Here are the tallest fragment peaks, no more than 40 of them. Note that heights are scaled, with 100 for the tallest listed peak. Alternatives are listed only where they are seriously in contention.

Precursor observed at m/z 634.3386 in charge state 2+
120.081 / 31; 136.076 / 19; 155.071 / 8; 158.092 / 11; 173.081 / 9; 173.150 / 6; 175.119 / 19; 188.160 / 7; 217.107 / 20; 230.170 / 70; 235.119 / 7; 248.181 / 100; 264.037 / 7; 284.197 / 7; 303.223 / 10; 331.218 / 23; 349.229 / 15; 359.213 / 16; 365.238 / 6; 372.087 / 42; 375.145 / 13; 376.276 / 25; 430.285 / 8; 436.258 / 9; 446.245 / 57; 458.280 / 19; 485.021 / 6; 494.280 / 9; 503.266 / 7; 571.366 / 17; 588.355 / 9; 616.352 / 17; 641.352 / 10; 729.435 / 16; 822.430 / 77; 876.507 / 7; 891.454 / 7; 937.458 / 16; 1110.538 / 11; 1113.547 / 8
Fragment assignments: y1 at 175.12, y7 at 822.43, y8 at 937.46, b1 at 331.22, b2 at 446.25, b3 at 503.27, b4 at 616.35, b5 at 729.44, b6 at 876.51, y1-NH3 at 158.09, y3-NH3 at 375.15, a1 at 303.22, a4 at 588.36, int GIL at 284.20, imm(F) at 120.08, whole tag at 230.17
Putative peptide: (+229.16)-TN(+0.98)GILFC(+57.02)GR (99%)
Theoretical neutral mass: 1266.6593 Da; Explained intensity: 50%; Neutral mass: 1266.663 Da; Order not shown by the fragments: C7-G8

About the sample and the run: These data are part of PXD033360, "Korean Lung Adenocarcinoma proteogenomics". Organism(s): Homo sapiens. Recorded for this sample: material: lung tissue; clinical group: never-smoker lung adenocarcinoma without EGFR or ALK alteration; extract: tryptic peptides, high-pH reversed-phase fraction, global proteome; fraction: 24. Digestion: trypsin. Acquisition: HCD on Q Exactive.